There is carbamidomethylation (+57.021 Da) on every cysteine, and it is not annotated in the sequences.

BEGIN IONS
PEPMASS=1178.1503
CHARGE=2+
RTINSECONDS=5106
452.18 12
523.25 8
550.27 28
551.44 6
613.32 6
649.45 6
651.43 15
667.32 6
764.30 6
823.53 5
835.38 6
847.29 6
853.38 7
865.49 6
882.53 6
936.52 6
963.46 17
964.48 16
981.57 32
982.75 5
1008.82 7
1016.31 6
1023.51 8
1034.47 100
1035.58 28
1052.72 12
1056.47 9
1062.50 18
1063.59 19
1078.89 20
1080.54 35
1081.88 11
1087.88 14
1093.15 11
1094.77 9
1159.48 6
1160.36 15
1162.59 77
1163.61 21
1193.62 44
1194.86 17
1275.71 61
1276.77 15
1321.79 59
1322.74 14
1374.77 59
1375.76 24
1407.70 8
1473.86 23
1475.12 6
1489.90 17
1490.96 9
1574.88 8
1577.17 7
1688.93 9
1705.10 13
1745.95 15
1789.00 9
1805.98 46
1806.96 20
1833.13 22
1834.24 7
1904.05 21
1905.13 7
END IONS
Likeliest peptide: LGPAIASGNTVVLKPASQTPLSAY
Confidence: very high
PTMs: none; Molecular formula: C106H175N27O33; Theoretical neutral mass: 2354.2846 Da; Mass error: +0.6 ppm; Bonds covered: 15 of 23; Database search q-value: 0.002; From protein: Acyl-CoA reductase-like NAD-dependent aldehyde dehydrogenase (HNR31_002933, A0A7V9Z8R0); Precursor neutral mass: 2354.286 Da
Interpreted peaks:
550.27  y5
651.43  y6
1034.47  y10
1162.59  y11
1275.71  y12
1374.77  y13
1473.86  y14
1574.88  y15
1688.93  y16
1745.95  y17
1833.13  y18
1904.05  y19
1093.15  y22++
452.18  b5
523.25  b6
667.32  b8
882.53  b10
981.57  b11
1080.54  b12
1193.62  b13
1321.79  b14
1489.90  b16
1705.10  b18
1805.98  b19
1087.88  b23++
649.45  b8-H2O
764.30  b9-NH3
865.49  b10-NH3
963.46  b11-H2O
1063.59  b12-NH3
1789.00  b19-NH3
551.44  y5 isotope
982.75  b11 isotope
1035.58  y10 isotope
1163.61  y11 isotope
1276.77  y12 isotope
1322.74  b14 isotope
1375.76  y13 isotope
1490.96  b16 isotope
1806.96  b19 isotope
1834.24  y18 isotope
1905.13  y19 isotope

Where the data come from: The material is from Thermaerobacillus caldiproteolyticus. Culture supernatant after 12 h at 55°C in casein medium; proteins precipitated with TCA/acetone, denatured in guanidine-HCl, reduced, alkylated, trypsin digested, ZipTip C18 desalted; LC-MS/MS on LTQ Orbitrap Elite. Proteins were proteolysed with trypsin. Run on LTQ Orbitrap Elite, fragmented with CID. Fragment tolerance: 0.5 m/z.